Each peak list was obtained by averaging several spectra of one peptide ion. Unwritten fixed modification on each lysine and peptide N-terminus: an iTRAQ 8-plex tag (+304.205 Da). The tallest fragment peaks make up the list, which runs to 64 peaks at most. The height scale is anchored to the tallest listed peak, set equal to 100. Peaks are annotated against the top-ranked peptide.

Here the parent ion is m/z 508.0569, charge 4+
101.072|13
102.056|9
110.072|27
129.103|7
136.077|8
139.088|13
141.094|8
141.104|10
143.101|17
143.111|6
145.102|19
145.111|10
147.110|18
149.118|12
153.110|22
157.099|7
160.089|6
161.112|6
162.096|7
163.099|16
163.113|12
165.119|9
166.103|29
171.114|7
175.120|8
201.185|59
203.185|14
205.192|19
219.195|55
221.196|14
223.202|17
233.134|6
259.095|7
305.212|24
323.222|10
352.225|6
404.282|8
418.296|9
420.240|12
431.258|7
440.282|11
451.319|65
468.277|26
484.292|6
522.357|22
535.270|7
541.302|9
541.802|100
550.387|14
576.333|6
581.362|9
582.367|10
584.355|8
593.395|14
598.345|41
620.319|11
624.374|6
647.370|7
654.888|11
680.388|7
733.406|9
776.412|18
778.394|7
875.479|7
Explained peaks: 101.07 Imm-Q | 305.21 tag ion | 420.24 b(1) | 451.32 y(1) | 484.29 b(3)++ | 522.36 y(2) | 535.27 b(2) | 541.80 b(4)++ | 593.40 y(3) | 598.35 b(5)++ | 654.89 b(6)++
Top candidate: DDKDLLQAAK
Confidence: 0.99
Formula: C68[13C]21H153N22[15N]3O27 | Calculated mass: 2028.1983 Da | Explained intensity: 31% | Source protein: Cyclic di-GMP-binding protein (bcsB, P37652) | Taxon: Escherichia coli

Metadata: The specimen is from Escherichia coli. Fragmentation was done with HCD.